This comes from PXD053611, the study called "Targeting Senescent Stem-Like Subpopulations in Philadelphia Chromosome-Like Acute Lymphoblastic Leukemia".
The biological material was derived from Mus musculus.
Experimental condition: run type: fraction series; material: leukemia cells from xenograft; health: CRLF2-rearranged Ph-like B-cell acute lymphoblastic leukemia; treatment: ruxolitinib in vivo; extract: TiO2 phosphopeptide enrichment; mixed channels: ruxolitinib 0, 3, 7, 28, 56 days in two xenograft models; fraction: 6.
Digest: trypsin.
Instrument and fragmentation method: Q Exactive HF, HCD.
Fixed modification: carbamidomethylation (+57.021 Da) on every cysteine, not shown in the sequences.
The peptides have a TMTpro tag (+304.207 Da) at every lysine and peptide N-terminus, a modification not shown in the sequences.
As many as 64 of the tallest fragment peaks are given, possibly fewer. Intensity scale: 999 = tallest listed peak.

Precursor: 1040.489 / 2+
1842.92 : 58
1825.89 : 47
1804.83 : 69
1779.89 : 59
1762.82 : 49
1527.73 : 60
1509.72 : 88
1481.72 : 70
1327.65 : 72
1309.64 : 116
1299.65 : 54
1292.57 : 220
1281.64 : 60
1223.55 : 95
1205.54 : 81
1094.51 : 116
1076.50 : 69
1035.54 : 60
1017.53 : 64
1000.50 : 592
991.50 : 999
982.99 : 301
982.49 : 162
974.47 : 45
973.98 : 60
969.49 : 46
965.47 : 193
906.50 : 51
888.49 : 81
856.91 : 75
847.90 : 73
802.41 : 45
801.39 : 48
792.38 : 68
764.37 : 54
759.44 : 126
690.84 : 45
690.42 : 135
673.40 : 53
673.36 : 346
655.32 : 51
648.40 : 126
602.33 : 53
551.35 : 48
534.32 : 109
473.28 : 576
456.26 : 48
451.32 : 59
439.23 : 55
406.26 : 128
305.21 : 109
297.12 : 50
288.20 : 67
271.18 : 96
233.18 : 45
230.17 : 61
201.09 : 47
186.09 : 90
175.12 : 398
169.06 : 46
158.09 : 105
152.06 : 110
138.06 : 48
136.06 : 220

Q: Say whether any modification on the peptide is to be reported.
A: Affirmative: phosphorylation on S4.

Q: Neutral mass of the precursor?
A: First m/z − 1.00728, then × 2: 2078.963 Da.

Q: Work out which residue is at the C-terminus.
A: Arginine, i.e. R.

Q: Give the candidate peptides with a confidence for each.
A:
  TQRS[+79.9663]EEYEAEGQLR	almost certain, 99%

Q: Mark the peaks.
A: 175.12 -> y1; 288.20 -> y2; 473.28 -> y4; 602.33 -> y5; 673.36 -> y6; 802.41 -> y7; 965.47 -> y8; 1094.51 -> y9; 1223.55 -> y10; 406.26 -> b1; 534.32 -> b2; 690.42 -> b3; 158.09 -> y1-NH3; 271.18 -> y2-NH3; 456.26 -> y4-NH3; 1076.50 -> y9-H2O; 1205.54 -> y10-H2O; 1292.57 -> y11-H3PO4; 673.40 -> b3-NH3; 759.44 -> b4-H3PO4; 888.49 -> b5-H3PO4; 1017.53 -> b6-H3PO4; 1309.64 -> b8-H3PO4; 655.32 -> b8-H3PO4 2+; 690.84 -> b9-H3PO4 2+; 1509.72 -> b10-H3PO4; 847.90 -> b12-H3PO4 2+; 991.50 -> parent-H3PO4 2+; 186.09 -> int GQ; 201.09 -> int EA; 305.21 -> whole tag